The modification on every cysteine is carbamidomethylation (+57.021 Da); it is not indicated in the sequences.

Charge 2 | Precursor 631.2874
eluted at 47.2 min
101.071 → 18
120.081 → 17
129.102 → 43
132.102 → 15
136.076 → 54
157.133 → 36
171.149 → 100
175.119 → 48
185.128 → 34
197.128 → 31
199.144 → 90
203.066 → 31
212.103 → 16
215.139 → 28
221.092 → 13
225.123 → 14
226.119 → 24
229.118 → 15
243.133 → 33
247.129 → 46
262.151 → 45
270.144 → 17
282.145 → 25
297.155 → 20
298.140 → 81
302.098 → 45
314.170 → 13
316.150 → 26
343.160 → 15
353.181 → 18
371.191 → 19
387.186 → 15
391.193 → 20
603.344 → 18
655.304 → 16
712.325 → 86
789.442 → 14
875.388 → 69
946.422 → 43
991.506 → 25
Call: DSLAYGYTESR
Estimated confidence: confident, 99%
Close rivals: none
Modified residues: none | Elemental formula: C54H80N14O21 | Calculated monoisotopic mass: 1260.5622 Da | Precursor error: -1.6 ppm | Explained intensity: 46% | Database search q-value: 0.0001 | Protein: Clustered mitochondria protein 1 (CLU1, Q03690) | Taxon: Saccharomyces cerevisiae | Precursor neutral mass: 1260.560 Da | Order taken from the database: D1-S2, Y7-T8
Assigned peaks:
- 136.076: Imm-Y
- 157.133: int LA-CO
- 175.119: y1
- 185.128: int LA
- 203.066: b2
- 221.092: int YG
- 262.151: y2
- 298.140: b3-H2O
- 316.150: b3
- 387.186: b4
- 391.193: y3
- 655.304: y5
- 712.325: y6
- 875.388: y7
- 946.422: y8

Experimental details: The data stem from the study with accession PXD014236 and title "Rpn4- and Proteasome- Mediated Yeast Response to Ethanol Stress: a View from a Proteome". The sample was sourced from Saccharomyces cerevisiae. The sample: medium: YPD. The digesting enzyme was trypsin. MS instrument: Q Exactive HF.